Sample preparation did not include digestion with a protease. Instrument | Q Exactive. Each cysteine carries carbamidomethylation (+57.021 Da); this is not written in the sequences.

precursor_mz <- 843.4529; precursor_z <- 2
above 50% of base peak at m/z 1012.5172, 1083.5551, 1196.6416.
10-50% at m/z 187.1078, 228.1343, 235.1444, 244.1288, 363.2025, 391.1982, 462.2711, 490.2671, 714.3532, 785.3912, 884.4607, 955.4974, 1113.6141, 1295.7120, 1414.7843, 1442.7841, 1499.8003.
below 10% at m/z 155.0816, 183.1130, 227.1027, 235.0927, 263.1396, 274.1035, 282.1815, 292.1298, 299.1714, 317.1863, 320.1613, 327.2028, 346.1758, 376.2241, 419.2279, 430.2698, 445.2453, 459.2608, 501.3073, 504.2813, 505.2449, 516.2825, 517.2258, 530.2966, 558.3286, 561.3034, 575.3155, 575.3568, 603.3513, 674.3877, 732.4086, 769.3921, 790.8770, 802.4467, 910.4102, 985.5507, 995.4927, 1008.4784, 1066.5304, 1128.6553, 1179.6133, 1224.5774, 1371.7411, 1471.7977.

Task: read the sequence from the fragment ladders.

Precursor: m/z 843.4529; charge: 2+; neutral mass: 1684.891 Da.

The y series goes from the C-terminus, and its starting value is water plus a proton (19.018):
y2 187.1078: +168.0900 = a gap that fits A + P (order open)
y3 244.1288: +57.0210 = G
y? 714.3532: +470.2244 = residues left unassigned
y? 785.3912: +71.0380 = A
y? 884.4607: +99.0695 = V
y? 955.4974: +71.0367 = A
y? 1012.5172: +57.0198 = G
y? 1083.5551: +71.0379 = A
y? 1196.6416: +113.0865 = L/I
y? 1295.7120: +99.0704 = V
Whole peptide (MH+) minus the last y ion: 390.19 = residues left unassigned

b series, N-terminal end first, starting from the mass of a proton (1.007):
b? 228.1343: +227.1270 = a gap that fits A + R, or L/I + N, or Q + V (order open)
b? 391.1982: +163.0639 = Y
b? 490.2671: +99.0689 = V
b? 603.3513: +113.0842 = L/I
b? 674.3877: +71.0364 = A
b? 802.4467: +128.0590 = a gap that fits Q, or A + G (order open)
b? 1128.6553: +326.2086 = residues left unassigned
b? 1371.7411: +243.0858 = a gap that fits D + Q, or E + N, or G + W (order open)
b? 1442.7841: +71.0430 = A
b? 1499.8003: +57.0162 = G
The last b ion falls 168.09 short of MH+ minus water, which corresponds to a gap that fits A + P (order open)

b 1128.6553 plus y 714.3532 differs from the neutral mass plus two protons by 156.10 = R

Reading, N- to C-terminus: <227.1270>YVLAGAVAR<243.0858>AG<168.0900> (unresolved stretches are given as masses). I and L are not distinguished.

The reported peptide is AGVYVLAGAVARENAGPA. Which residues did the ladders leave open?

227.1270: AGV, 227.127 by calculation
243.0858: EN, 243.086 by calculation
168.0900: PA, 168.090 by calculation
Whole peptide: calculated 1684.890 Da, measured 1684.891.

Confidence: 99%
Annotation: 1012.5172 -> y11, 1083.5551 -> y12, 1196.6416 -> y13, 187.1078 -> y2, 785.3912 -> y8, 884.4607 -> y9, 955.4974 -> y10, 228.1343 -> b3, 391.1982 -> b4, 1499.8003 -> b16, 1295.7120 -> y14, 490.2671 -> b5, 462.2711 -> a5, 714.3532 -> y7, 363.2025 -> a4, 235.1444 -> internal-VY-CO, 1442.7841 -> b15, 1414.7843 -> a15, 244.1288 -> y3, 1371.7411 -> b14, 263.1396 -> internal-VY, 995.4927 -> y11-NH3, 603.3513 -> b6, 320.1613 -> internal-GVY, 575.3568 -> a6, 419.2279 -> internal-GVYV, 155.0816 -> internal-GP, 1128.6553 -> b12, 802.4467 -> b9, 1179.6133 -> y13-NH3, 674.3877 -> b7, 376.2241 -> internal-YVL, 1066.5304 -> y12-NH3, 299.1714 -> internal-AGAV, 1471.7977 -> a16